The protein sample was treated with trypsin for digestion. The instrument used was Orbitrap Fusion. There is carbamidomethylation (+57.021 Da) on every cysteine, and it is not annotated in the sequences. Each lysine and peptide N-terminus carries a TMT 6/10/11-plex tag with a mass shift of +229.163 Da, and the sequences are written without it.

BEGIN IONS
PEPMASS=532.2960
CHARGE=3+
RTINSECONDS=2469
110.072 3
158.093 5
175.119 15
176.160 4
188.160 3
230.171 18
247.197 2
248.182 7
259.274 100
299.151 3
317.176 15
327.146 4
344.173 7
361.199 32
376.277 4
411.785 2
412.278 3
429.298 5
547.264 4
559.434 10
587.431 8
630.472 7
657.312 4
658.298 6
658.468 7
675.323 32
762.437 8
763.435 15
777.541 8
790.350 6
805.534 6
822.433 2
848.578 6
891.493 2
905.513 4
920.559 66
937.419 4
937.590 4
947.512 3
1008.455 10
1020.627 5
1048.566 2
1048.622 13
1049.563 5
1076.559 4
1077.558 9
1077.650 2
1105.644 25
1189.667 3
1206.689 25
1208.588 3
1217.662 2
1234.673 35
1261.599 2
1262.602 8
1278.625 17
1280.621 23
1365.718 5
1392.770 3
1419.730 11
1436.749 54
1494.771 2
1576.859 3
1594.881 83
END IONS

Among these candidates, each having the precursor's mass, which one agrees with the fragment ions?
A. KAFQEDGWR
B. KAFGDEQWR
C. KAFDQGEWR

C = KAFDQGEWR. Tally of matched b and y ions: 9 for A, 9 for B and 13 for C.

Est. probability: 99%
Fragment matches: 158.09 (y1-NH3) | 175.12 (y1) | 230.17 (tag ion) | 344.17 (y2-NH3) | 361.20 (y2) | 547.26 (y4) | 559.43 (a1) | 587.43 (b1) | 630.47 (a2) | 657.31 (y5-H2O) | 658.30 (y5-NH3) | 658.47 (b2) | 675.32 (y5) | 777.54 (a3) | 790.35 (y6) | 805.53 (b3) | 920.56 (b4) | 937.42 (y7) | 1008.46 (y8) | 1020.63 (a5) | 1048.62 (b5) | 1077.65 (a6) | 1105.64 (b6) | 1217.66 (b7-NH3) | 1594.88 (p)